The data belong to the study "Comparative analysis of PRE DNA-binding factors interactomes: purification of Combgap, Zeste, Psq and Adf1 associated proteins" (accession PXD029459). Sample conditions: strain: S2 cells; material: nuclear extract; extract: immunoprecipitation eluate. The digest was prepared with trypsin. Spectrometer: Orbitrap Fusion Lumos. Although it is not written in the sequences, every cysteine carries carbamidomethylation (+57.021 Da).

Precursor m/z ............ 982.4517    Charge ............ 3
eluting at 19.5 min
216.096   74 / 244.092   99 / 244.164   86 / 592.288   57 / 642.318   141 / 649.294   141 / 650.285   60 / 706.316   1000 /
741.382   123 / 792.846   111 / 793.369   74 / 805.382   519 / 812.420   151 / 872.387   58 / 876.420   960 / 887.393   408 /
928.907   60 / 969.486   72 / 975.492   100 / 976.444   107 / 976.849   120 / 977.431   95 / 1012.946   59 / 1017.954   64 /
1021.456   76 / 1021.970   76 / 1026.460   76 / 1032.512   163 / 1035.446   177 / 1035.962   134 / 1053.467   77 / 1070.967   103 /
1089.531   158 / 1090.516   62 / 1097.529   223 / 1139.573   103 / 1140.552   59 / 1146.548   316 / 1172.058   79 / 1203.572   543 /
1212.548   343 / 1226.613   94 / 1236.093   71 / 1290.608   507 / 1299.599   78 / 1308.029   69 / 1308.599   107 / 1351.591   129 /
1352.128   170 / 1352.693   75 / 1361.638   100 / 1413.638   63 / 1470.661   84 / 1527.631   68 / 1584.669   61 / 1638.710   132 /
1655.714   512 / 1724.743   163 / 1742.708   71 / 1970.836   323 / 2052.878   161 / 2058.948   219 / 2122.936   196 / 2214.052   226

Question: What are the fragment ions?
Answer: y2 +PK 244.164, y7 649.294, y8 +G 706.316, y9 +V 805.382, y10 +A 876.420, y11 +V 975.492, y12 +G 1032.512, y13 +G 1089.531, y14 +G 1146.548, y15 +G 1203.572, y16 +S 1290.608, y17 +A 1361.638, y26 2058.948, y28++ +QR 1172.058, y29++ +Q 1236.093, b2 +NE 244.092, b8 887.393, b10 +PL 1097.529, b11 +D 1212.548, b12 +S 1299.599, b14 +GG 1413.638, b15 +G 1470.661, b17 +GG 1584.669, b17++ 792.846, b18 +A 1655.714, b21++ +SGG 928.907, b23 +GG 1970.836, b24++ +V 1035.446, b25++ +A 1070.967, b32++ 1351.591, y8-CH4SO 642.318, y9-CH4SO 741.382, y10-CH4SO 812.420, y15-CH4SO 1139.573, y16-CH4SO 1226.613, y26-NH3++ 1021.456, b18-NH3 1638.710, b19-H2O 1724.743, b23-NH3++ 977.431, b24-NH3 2052.878, b24-H2O++ 1026.460, b25-H2O 2122.936, a2 216.096, precursor-H2O+++ 976.444

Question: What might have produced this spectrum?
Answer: NESGSQQRPLDSGGGGGASGGGGVAVGGGSGM(ox)PK (0.99)

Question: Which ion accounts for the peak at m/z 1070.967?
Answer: The peak at m/z 1070.967 belongs to b25++, i.e. the first 25 residues (NESGSQQRPLDSGGGGGASGGGGVA), charge 2+.

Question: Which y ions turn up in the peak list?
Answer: y2, y7, y8, y9, y10, y11, y12, y13, y14, y15, y16, y17, y26, y28 and y29.

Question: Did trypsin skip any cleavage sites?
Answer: None.

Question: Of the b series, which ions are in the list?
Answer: b2, b8, b10, b11, b12, b14, b15, b17, b18, b21, b23, b24, b25 and b32.